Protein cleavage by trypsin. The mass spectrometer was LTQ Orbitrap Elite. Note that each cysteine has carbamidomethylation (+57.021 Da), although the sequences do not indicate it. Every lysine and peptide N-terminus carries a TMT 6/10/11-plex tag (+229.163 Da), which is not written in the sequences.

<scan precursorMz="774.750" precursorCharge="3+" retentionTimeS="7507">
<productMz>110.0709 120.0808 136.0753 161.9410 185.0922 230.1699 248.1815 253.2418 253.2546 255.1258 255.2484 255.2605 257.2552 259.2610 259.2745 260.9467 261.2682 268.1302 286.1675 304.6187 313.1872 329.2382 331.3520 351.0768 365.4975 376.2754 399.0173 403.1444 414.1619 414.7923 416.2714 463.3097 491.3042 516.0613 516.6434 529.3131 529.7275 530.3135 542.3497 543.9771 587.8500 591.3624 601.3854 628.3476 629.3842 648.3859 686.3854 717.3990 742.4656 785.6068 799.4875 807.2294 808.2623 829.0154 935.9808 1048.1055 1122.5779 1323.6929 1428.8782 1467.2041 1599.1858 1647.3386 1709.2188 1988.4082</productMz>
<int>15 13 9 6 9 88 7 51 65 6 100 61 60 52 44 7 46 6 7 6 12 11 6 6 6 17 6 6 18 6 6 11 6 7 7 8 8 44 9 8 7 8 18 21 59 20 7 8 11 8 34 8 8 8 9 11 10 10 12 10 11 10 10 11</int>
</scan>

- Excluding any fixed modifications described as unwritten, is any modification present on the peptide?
  No modification to report.

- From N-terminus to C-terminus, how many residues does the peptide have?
  Residues: 18.

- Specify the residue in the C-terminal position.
  Lysine [K].

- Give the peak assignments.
  376.2754 -> y1, 463.3097 -> y2, 591.3624 -> y3, 648.3859 -> y4, 416.2714 -> b2, 530.3135 -> b3, 629.3842 -> b4, 742.4656 -> b5, 799.4875 -> b6, 601.3854 -> a4, 120.0808 -> imm(F), 230.1699 -> whole tag

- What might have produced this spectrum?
  1. SVNVIGVDTPSNDFGQSK (very strong, 99%)

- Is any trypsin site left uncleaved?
  None present.

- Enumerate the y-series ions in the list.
  y1, y2, y3 and y4.

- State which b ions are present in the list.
  b2, b3, b4, b5 and b6.